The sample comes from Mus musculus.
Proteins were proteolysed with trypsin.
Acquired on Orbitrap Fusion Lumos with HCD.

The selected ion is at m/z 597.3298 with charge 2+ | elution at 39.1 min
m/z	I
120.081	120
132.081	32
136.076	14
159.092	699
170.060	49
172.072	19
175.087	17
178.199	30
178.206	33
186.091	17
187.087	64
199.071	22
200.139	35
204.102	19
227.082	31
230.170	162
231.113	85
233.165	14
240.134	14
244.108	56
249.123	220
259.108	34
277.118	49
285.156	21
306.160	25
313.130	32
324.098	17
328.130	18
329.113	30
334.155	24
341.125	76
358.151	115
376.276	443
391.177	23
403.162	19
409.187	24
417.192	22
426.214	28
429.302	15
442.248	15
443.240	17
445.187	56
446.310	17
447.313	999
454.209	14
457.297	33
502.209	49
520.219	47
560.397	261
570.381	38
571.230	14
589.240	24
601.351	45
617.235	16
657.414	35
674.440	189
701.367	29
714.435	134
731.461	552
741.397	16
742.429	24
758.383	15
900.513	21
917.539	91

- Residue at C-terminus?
  Lysine (K)

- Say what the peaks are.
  {"y_1 +K[TMT6plex]": 376.276, "y_2 +A": 447.313, "y_3 +I": 560.397, "y_4 +N": 674.440, "y_5 +G": 731.461, "y_6 +W": 917.539, "b_2 +EF": 277.118, "b_4 +WG": 520.219, "y_2-H2O": 429.302, "y_4-NH3": 657.414, "y_5-NH3": 714.435, "y_6-NH3": 900.513, "b_2-H2O": 259.108, "b_3-H2O": 445.187, "b_4-H2O": 502.209, "b_5-NH3": 617.235, "a_2": 249.123, "int GN": 172.072, "int WG": 244.108, "int GNI": 285.156, "int FW-CO": 306.160, "int FW": 334.155, "int WGN": 358.151, "int FWG": 391.177, "imm. F": 120.081, "imm. W": 159.092, "intact tag": 230.170}

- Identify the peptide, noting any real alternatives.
  EFWGNIAK[TMT6plex] (prob. 0.99)

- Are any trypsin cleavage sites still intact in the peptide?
  The peptide contains none.

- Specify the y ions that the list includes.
  y1, y2, y3, y4, y5 and y6.

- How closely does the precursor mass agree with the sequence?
  The computed m/z is 597.3295; the error is therefore +0.6 ppm.